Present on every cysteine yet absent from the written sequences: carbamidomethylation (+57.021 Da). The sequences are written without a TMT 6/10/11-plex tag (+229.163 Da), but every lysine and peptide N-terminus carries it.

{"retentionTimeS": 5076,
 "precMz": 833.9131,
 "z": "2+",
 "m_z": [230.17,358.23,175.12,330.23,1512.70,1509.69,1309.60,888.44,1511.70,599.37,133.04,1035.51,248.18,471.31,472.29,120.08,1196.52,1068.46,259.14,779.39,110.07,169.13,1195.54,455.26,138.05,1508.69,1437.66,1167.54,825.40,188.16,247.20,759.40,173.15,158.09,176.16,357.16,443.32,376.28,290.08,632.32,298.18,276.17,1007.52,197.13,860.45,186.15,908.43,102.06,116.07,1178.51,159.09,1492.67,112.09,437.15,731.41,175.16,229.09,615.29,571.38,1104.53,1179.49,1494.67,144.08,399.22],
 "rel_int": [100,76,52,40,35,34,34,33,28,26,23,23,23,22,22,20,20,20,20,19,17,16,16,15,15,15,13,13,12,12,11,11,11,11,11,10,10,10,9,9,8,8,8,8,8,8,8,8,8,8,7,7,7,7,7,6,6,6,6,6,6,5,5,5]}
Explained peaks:
| m/z | ion |
|---|---|
| 175.12 | y(1) |
| 276.17 | y(2) |
| 472.29 | y(4) |
| 632.32 | y(5) |
| 779.39 | y(6) |
| 908.43 | y(7) |
| 1068.46 | y(8) |
| 1196.52 | y(9) |
| 1309.60 | y(10) |
| 358.23 | b(1) |
| 471.31 | b(2) |
| 599.37 | b(3) |
| 759.40 | b(4) |
| 888.44 | b(5) |
| 1035.51 | b(6) |
| 1195.54 | b(7) |
| 158.09 | y(1)-NH3 |
| 259.14 | y(2)-NH3 |
| 455.26 | y(4)-NH3 |
| 615.29 | y(5)-NH3 |
| 1179.49 | y(9)-NH3 |
| 1178.51 | b(7)-NH3 |
| 330.23 | a(1) |
| 443.32 | a(2) |
| 571.38 | a(3) |
| 731.41 | a(4) |
| 860.45 | a(5) |
| 1007.52 | a(6) |
| 1167.54 | a(7) |
| 825.40 | precursor-NH3²⁺ |
| 169.13 | internal PV-CO |
| 197.13 | internal PV |
| 290.08 | internal CE |
| 298.18 | internal PVT |
| 357.16 | internal CPV |
| 437.15 | internal CEF |
| 102.06 | immonium E |
| 112.09 | immonium R-NH3 |
| 120.08 | immonium F |
| 133.04 | immonium C(cam) |
| 230.17 | tag ion |
Assignment: QLQCEFCPVTR
Confidence in the match: very strong
Elemental formula: C68[13C]4H116N19[15N]O21S2; Precursor error: -3.2 ppm; Share of listed intensity explained: 72%; Backbone bonds with an ion: 9 of 10; Precursor neutral mass: 1665.812 Da; Residues the ladder does not order: P8-V9

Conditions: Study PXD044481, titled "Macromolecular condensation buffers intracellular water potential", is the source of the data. Sample source (organism): Mus musculus. Conditions of this sample: material: primary lung fibroblasts; tmt channels: control, hypoosmotic, hyperosmotic, low temperature, high temperature (duplicates) mixed in one run. Protein digestion was performed with trypsin. The peptide ions were fragmented by HCD; the mass spectrometer was Q Exactive.